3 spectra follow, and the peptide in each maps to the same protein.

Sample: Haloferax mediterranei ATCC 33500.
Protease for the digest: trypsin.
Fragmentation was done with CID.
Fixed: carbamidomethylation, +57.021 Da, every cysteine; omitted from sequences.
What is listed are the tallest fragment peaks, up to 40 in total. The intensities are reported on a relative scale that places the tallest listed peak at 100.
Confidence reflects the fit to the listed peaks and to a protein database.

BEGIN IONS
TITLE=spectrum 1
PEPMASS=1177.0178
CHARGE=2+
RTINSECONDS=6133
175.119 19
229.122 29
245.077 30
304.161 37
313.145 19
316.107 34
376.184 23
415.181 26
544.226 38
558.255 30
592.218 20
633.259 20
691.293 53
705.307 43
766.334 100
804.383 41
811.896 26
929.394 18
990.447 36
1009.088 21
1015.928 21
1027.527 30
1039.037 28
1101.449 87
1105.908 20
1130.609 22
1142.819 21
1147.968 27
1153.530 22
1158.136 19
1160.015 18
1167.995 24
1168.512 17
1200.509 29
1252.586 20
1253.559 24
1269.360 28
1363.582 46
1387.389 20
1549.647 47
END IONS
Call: DEAVEFLWYVGDYPSYDER
Certainty: confident, 99%
Close rivals: none
Peaks accounted for:
175.119: y1
245.077: b2
304.161: y2
376.184: internal VEF
415.181: b4
544.226: b5
691.293: b6
766.334: y6
804.383: b7
929.394: y7
990.447: b8
1101.449: y9
1153.530: b9
1167.995: precursor-H2O²⁺
1168.512: precursor-NH3²⁺
1200.509: y10
1252.586: b10
1363.582: y11
1549.647: y12

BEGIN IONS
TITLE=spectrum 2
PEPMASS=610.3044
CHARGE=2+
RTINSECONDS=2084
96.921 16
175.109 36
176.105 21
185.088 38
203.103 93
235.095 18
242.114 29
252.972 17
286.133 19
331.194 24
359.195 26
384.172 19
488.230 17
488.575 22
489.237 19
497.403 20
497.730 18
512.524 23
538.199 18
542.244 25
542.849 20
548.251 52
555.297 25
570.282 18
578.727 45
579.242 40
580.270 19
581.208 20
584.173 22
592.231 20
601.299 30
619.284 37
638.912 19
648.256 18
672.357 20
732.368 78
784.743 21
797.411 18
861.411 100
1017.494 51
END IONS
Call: TTGVELAEM(ox)PR
Certainty: confident, 99%
Close rivals: none
Peaks accounted for:
175.109: a2
203.103: b2
242.114: b3-H2O
359.195: b4
488.230: b5
548.251: y4
601.299: precursor-H2O²⁺
619.284: y5
672.357: b7
732.368: y6
797.411: y7-CH4SO
861.411: y7
1017.494: y9

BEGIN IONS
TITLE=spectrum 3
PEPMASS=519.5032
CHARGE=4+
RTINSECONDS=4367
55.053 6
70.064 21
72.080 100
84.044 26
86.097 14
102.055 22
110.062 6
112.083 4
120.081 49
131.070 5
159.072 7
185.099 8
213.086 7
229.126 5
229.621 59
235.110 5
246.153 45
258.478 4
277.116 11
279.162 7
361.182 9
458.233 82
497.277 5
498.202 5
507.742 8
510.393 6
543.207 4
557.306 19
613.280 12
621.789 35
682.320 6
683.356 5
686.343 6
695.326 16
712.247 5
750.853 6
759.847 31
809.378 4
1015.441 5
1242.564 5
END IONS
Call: KRPDWTDDLDFEVPDAR
Certainty: confident, 99%
Close rivals: none
Peaks accounted for:
70.064: immonium P
72.080: immonium V
84.044: immonium E-H2O
86.097: immonium L/I
102.055: immonium E
120.081: immonium F
213.086: internal PD
229.126: y2-NH3
229.621: y4²⁺
246.153: y2
277.116: internal FE
361.182: y3
458.233: y4
497.277: b4
507.742: b8²⁺
557.306: y5
613.280: b10-NH3²⁺
621.789: b10²⁺
683.356: b5
686.343: y6
695.326: b11²⁺
750.853: b12-H2O²⁺
759.847: b12²⁺
809.378: b13²⁺
1242.564: b10

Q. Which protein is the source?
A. 4Fe-4S dicluster domain-containing protein (hdrD, I3R150).

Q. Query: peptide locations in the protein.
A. KRPDWTDDLDFEVPDAR (420-436), DEAVEFLWYVGDYPSYDER (437-455), TTGVELAEMPR (594-604).

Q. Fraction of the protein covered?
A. 7% of the sequence (47 out of 704 residues).